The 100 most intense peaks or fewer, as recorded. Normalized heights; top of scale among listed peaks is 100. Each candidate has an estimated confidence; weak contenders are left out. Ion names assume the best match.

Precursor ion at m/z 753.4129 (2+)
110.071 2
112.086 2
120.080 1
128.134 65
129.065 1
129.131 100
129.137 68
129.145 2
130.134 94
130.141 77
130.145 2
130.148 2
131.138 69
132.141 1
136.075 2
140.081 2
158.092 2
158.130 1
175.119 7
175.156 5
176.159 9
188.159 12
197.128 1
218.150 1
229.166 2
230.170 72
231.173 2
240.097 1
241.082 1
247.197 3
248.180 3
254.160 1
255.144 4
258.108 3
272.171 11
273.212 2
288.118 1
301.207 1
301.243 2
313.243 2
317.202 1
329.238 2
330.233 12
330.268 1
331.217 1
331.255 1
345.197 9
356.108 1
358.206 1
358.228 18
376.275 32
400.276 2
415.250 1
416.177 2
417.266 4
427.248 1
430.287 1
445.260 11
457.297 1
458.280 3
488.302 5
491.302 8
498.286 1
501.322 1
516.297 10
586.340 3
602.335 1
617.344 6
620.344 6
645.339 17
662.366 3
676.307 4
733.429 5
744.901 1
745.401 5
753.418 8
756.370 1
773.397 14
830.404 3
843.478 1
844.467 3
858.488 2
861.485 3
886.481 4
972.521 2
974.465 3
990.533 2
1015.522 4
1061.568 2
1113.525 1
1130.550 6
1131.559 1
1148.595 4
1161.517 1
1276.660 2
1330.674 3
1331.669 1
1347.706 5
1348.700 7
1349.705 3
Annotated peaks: 129.131 is reporter ion; 130.134 is reporter ion; 130.141 is reporter ion; 230.170 is cleaved tag; 131.138 is reporter ion; 129.137 is reporter ion; 128.134 is reporter ion; 376.275 is y1; 358.228 is b1; 645.339 is b4; 773.397 is b5; 330.233 is a1; 445.260 is b2; 516.297 is b3; 491.302 is y2; 753.418 is p 2+; 620.344 is y3; 617.344 is a4; 1130.550 is b8; 733.429 is y4; 745.401 is a5; 488.302 is a3; 417.266 is a2; 1148.595 is y8; 1015.522 is b7; 886.481 is b6; 861.485 is y5; 258.108 is int. EQ; 844.467 is y5-NH3; 1061.568 is y7; 972.521 is y6-H2O; 231.173 is cleaved tag iso1; 130.145 is reporter ion; 990.533 is y6; 858.488 is a6; 129.145 is reporter ion; 130.148 is reporter ion; 416.177 is int. SAEQ; 602.335 is y3-H2O; 1131.559 is b8 iso1; 1113.525 is b8-NH3; 843.478 is y5-H2O; 240.097 is int. EQ-H2O; 756.370 is b5-NH3; 132.141 is reporter ion iso1; 427.248 is b2-H2O; 288.118 is int. SAE; 498.286 is b3-H2O; 744.901 is p-NH3 2+
Potential peptides:
#1 [TMT6plex]-QSAEQLEDK[TMT6plex] (confidence 99%)
Formula: C58[13C]8H110N14[15N]2O23; Calculated monoisotopic mass: 1504.8139 Da; Share of listed intensity explained: 84%; Cleavages seen: 8 of 8; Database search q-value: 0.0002; Protein: Phosphoacetylglucosamine mutase (PGM3, O95394); Taxon: Homo sapiens

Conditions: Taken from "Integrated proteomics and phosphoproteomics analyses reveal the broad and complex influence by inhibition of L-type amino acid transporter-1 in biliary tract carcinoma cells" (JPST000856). Source organism: Homo sapiens. Recorded for this sample: strain: KKU-100; material: biliary tract cancer cells; extract: whole proteome. Cleaved with trypsin. Acquisition was done on Q Exactive.